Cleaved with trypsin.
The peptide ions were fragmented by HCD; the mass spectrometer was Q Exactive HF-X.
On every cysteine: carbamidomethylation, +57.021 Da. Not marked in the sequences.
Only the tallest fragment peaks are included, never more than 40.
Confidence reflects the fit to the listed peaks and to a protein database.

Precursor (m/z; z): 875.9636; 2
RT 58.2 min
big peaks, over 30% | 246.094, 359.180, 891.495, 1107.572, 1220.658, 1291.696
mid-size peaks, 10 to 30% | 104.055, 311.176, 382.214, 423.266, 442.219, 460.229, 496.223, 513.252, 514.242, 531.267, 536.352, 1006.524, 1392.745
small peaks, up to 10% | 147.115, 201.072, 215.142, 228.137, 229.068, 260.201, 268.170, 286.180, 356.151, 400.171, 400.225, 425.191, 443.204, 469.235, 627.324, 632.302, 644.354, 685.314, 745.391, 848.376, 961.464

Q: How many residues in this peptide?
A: Peptide length = 15 residues.

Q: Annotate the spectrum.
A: {"M immonium": 104.055, "y1": 147.115, "internal LT": 215.142, "internal NL": 228.137, "b2-NH3": 229.068, "b2": 246.094, "y2": 260.201, "internal LTA-H2O": 268.170, "internal LTA": 286.180, "internal PEE": 356.151, "b3": 359.180, "internal NLTA": 400.225, "y3": 423.266, "b4-H2O": 442.219, "b4-NH3": 443.204, "b4": 460.229, "internal PEEI": 469.235, "b5-H2O": 513.252, "b5-NH3": 514.242, "b5": 531.267, "y4": 536.352, "b6-NH3": 627.324, "internal PEEIY": 632.302, "b6": 644.354, "internal PEEIYL": 745.391, "y7": 891.495, "y8": 1006.524, "y9": 1107.572, "y10": 1220.658, "y11": 1291.696, "y12": 1392.745}

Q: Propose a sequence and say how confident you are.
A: MNLTAITDPEEIYLK
Estimated confidence: 0.99